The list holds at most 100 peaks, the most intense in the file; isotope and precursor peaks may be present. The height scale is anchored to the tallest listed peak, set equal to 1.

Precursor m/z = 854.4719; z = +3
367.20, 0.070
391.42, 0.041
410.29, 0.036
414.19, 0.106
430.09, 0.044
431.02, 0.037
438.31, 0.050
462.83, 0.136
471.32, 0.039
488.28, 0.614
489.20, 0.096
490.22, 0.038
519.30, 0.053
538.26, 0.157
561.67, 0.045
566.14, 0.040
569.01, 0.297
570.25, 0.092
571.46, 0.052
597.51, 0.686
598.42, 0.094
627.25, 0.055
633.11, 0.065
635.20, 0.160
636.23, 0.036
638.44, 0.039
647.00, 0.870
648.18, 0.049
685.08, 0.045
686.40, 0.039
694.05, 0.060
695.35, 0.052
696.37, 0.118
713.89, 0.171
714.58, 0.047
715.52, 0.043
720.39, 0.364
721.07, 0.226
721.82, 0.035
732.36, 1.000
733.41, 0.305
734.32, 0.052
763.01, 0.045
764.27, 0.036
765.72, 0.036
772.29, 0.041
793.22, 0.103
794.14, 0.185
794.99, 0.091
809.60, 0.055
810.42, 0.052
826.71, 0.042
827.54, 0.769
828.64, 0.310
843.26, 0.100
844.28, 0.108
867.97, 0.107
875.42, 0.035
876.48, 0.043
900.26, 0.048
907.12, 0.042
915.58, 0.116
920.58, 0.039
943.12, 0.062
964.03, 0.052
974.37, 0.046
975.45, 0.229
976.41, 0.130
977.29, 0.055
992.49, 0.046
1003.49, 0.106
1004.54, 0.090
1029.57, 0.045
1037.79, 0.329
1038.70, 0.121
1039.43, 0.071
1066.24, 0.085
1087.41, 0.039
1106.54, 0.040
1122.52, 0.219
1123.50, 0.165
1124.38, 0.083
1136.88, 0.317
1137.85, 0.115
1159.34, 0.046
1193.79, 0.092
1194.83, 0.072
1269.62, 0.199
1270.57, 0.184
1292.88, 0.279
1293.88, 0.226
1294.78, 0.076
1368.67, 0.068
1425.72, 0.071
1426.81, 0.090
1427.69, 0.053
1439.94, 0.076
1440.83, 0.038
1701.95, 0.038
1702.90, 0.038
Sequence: (+229.16)-ALGVGSLPIVGVFFDQPFPTDR [0.99]
Mods: a TMT 6/10/11-plex tag on the N-terminus
Chemical formula: C118[13C]4H186N27[15N]O32
Error: +1.8 ppm
Explained intensity: 71%
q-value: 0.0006
Species: Paratrimastix pyriformis
Measured neutral mass: 2560.394 Da
Termini: one end was not made by the enzyme
Residues whose order the peaks leave open: A1-G3, V4-S6, P19-R22
Matched peaks: 732.36 [y6]; 647.00 [b12(2+)]; 827.54 [b7]; 597.51 [b11(2+)]; 488.28 [y4]; 720.39 [b13(2+)]; 1037.79 [b18(2+)]; 1136.88 [b20(2+) or b10]; 828.64 [b7 iso1]; 733.41 [y6 iso1]; 569.01 [b10(2+)]; 1292.88 [b12]; 975.45 [y8]; 1293.88 [b12 iso1]; 1122.52 [y9]; 1269.62 [y10]; 794.14 [b14(2+)]; 1270.57 [y10 iso1]; 1123.50 [y9 iso1]; 635.20 [y5 or y10(2+)]; 462.83 [b8(2+)]; 976.41 [y8 iso1]; 696.37 [b6-18]; 915.58 [b16(2+) or y16-18(2+)]; 867.97 [y15(2+)]; 414.19 [b2 or b7(2+)]; 489.20 [y4 iso1]; 1193.79 [b11]; 1439.94 [b13]; 1194.83 [b11 iso1]; 1425.72 [y12]; 1368.67 [y11]; 809.60 [b7-18]; 964.03 [b17(2+)]; 714.58 [b6]; 685.08 [y11(2+)]; 763.01 [y13(2+)]; 471.32 [b3]; 1440.83 [b13 iso1]; 1701.95 [b15]; 1702.90 [b15 iso1]

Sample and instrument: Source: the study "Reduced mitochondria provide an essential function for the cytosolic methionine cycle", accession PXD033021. The specimen is from Paratrimastix pyriformis. The protease here was trypsin. The fragmentation method was CID, and the measurements were made on Orbitrap Fusion. Fragments were measured at unit resolution, so match them within 0.5 m/z.